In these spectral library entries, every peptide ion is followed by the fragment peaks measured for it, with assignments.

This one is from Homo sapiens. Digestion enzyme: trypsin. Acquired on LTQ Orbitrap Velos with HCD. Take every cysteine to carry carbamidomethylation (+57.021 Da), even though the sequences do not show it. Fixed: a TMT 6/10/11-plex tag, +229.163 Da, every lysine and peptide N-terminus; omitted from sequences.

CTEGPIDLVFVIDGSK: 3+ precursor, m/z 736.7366
102.091/6
110.071/14
120.081/27 = imm(F)
136.076/8
142.087/3
159.113/3
173.150/4
175.119/8
184.170/12
185.165/3
195.124/5
204.134/10
216.134/12
219.149/4
227.102/4
230.170/55 = whole tag
248.181/3
273.212/3
315.260/8
326.171/6 = internal-PID
331.161/12
339.160/3
343.254/7
345.197/5
367.229/5
374.215/6
376.276/16 = y(1)
377.178/4
383.192/8 = internal-GPID
387.686/3
414.291/4
429.089/9
445.120/100
458.282/5
463.307/5 = y(2)
481.817/23
490.319/3
501.266/8
520.329/21 = y(3)
529.318/30
585.356/4
620.291/19 = b(3)
635.356/16 = y(4)
659.302/4 = b(4)-H2O
661.565/4
676.387/30
677.312/33 = b(4)
684.424/8
703.383/3
719.428/7
747.424/54
748.443/9 = y(5)
797.507/5
832.515/6
847.508/5 = y(6)
859.458/4
860.507/21
973.593/4
994.578/4 = y(7)
1002.476/45 = b(7)
1030.611/5
1115.558/8 = b(8)
1927.580/6
1942.513/4
ID confidence: 99%

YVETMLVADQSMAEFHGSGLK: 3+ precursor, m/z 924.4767
101.071/9 = imm(Q)
104.053/23 = imm(M)
110.071/83 = imm(H)
120.081/12 = imm(F)
136.076/4 = imm(Y)
159.092/5
173.150/4
176.160/5
187.071/5 = internal-AD
188.160/5
195.088/14 = internal-HG
198.087/7 = internal-QS-H2O
201.087/5 = internal-AE
216.098/5 = internal-QS
219.080/4 = internal-SM
229.167/5
230.170/80 = whole tag
244.093/9 = internal-DQ
248.181/4
257.140/9 = internal-FH-CO
285.135/10 = internal-FH
296.088/4
313.114/7 = internal-DQS-H2O
330.166/5 = internal-VET
331.125/4 = internal-DQS
332.128/5 = internal-MAE
344.128/4
365.239/15 = a(1)
376.276/38 = y(1)
384.151/4
393.234/42 = b(1)
405.245/5 = y(6)-H2O 2+
414.250/20 = y(6) 2+
429.089/5
445.120/76
445.261/18
452.226/4
464.307/7 = a(2)
481.818/19
483.762/8
489.360/9 = y(2)
492.302/24 = b(2)
542.330/4
546.381/19 = y(3)
593.350/9 = a(3)
621.345/37 = b(3)
633.413/28 = y(4)
678.365/6
690.435/90 = y(5)
694.397/5 = a(4)
704.382/13 = b(4)-H2O
722.392/74 = b(4)
825.438/13 = a(5)
827.494/24 = y(6)
835.422/12 = b(5)-H2O
853.432/100 = b(5)
938.522/7 = a(6)
966.516/91 = b(6)
974.562/8 = y(7)
1065.585/32 = b(7)
1136.620/10 = b(8)
1174.641/5 = y(9)
1251.648/18 = b(9)
1927.511/5
ID confidence: 99%